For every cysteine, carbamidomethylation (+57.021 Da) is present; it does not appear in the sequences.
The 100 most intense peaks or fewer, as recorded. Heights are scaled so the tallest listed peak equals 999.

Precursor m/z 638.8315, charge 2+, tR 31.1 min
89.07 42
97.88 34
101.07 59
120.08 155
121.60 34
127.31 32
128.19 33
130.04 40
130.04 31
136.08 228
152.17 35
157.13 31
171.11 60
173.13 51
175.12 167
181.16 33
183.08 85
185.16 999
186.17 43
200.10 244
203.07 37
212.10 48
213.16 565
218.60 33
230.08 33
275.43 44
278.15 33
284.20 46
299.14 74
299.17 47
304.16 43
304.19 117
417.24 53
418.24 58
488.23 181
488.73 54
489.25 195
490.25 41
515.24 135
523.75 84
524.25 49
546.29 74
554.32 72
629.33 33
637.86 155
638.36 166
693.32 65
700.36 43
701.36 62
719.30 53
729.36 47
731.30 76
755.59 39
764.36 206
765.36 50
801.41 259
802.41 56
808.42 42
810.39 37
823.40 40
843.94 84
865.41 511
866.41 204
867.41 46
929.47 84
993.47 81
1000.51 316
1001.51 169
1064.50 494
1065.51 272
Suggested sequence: LVAQTAM[Oxidation]ELER (0.99)
PTMs: oxidation on M7; Formula: C53H93N15O19S; Error: -0.7 ppm; Backbone bonds with an ion: 9 of 10; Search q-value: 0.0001; Source protein: Trigger factor (tig, Q55511); Position in protein: 329-339; Taxon: Synechocystis sp.
Matched peaks: [(101.07, "imm(Q)"), (171.11, "int. VA"), (175.12, "y1"), (185.16, "a2"), (186.17, "a2+i"), (200.10, "int. AQ"), (213.16, "b2"), (284.20, "b3"), (299.17, "int. VAQ"), (304.16, "y2"), (417.24, "y3"), (488.23, "y8-H2O^2"), (488.73, "y8-H2O^2+i"), (523.75, "y9-H2O^2"), (524.25, "y9-H2O^2+i"), (546.29, "y4"), (629.33, "y5-CH4SO"), (693.32, "y5"), (764.36, "y6"), (765.36, "y6+i"), (801.41, "y7-CH4SO"), (802.41, "y7-CH4SO+i"), (865.41, "y7"), (866.41, "y7+i"), (867.41, "y7+2i"), (929.47, "y8-CH4SO"), (993.47, "y8"), (1000.51, "y9-CH4SO"), (1001.51, "y9-CH4SO+i"), (1064.50, "y9"), (1065.51, "y9+i")]

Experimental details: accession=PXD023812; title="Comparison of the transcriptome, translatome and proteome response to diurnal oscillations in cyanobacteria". Source organism: Synechocystis sp. PCC 6803 substr. GT-I. Sample conditions: strain: PCC 6803 substrain GT-I; material: cells; medium: BG-11; setting: turbidostat photobioreactor, artificial day-night light regime, 7% CO2. Enzyme used for proteolysis: trypsin. The fragmentation method was HCD, and the measurements were made on Q Exactive HF.